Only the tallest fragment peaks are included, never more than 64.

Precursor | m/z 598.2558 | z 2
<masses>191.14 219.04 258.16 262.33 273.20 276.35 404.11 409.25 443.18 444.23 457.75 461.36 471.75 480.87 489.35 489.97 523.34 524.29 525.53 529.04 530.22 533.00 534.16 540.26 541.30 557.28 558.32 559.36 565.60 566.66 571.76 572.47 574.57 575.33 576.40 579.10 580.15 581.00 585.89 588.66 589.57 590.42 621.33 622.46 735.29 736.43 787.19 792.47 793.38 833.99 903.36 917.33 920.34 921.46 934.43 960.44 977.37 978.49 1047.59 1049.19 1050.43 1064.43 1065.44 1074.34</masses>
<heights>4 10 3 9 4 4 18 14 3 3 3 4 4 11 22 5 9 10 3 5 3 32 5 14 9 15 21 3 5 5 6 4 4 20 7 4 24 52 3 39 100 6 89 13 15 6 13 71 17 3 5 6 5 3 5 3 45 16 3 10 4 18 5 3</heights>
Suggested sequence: MSGQGNPDFDK (prob. 99%)
PTMs: none
Chemical formula: C49H74N14O19S
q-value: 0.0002
Residues whose order the peaks leave open: none
Ion assignments: a2 (191.14) | b2 (219.04) | b3-H2O (258.16) | y2 (262.33) | b4 (404.11) | y3 (409.25) | b5-H2O (443.18) | b5-NH3 (444.23) | y9++ (489.35) | y4 (524.29) | y10++ (533.00) | b6-H2O (557.28) | b6 (575.33) | b6 iso1 (576.40) | parent-H2O++ (589.57) | y5 (621.33) | y5 iso1 (622.46) | y6 (735.29) | y6 iso1 (736.43) | b8 (787.19) | y7 (792.47) | y7 iso1 (793.38) | y8-NH3 (903.36) | b9-NH3 (917.33) | y8 (920.34) | y8 iso1 (921.46) | b9 (934.43) | y9-NH3 (960.44) | y9 (977.37) | y9 iso1 (978.49) | b10 (1049.19) | y10 (1064.43) | y10 iso1 (1065.44)

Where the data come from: The study covers Bathymodiolus thermophilus and Bathymodiolus azoricus. The sample: material: gill tissue. Protein digestion was performed with trypsin. Low-resolution MS/MS; allow 0.5 m/z on fragment masses.